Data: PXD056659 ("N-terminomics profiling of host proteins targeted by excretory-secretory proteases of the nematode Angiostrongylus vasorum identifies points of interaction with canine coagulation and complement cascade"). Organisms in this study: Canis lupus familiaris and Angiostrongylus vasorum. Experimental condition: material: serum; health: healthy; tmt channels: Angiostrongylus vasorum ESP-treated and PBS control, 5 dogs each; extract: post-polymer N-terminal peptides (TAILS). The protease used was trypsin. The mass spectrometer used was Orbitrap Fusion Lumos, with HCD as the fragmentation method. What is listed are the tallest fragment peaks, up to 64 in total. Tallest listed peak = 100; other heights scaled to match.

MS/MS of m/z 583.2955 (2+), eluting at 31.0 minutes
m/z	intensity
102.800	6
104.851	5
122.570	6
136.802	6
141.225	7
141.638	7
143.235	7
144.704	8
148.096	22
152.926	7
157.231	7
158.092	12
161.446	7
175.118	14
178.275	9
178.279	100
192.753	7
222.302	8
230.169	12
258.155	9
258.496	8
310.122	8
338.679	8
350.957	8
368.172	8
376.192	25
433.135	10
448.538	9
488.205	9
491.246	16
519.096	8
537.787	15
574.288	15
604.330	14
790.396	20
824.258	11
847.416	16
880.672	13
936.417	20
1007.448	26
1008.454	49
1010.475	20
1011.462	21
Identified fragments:
| m/z | ion |
|---|---|
| 158.092 | y1-NH3 |
| 175.118 | y1 |
| 230.169 | intact tag |
| 376.192 | y4 |
| 488.205 | y5-NH3 |
| 491.246 | b2 |
| 574.288 | precursor-H2O²⁺ |
| 604.330 | b3 |
| 790.396 | b5 |
| 847.416 | b6 |
Possible sequences:
#1 (+229.16)-TC(+57.02)LGEGSGR: high
Mods: a TMT 6/10/11-plex tag on the N-terminus and carbamidomethylation on C2 | Theoretical neutral mass: 1164.5760 Da | Share of listed intensity explained: 24% | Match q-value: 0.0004 | Stretches of unproven order: T1-C2, G4-E5, S7-G8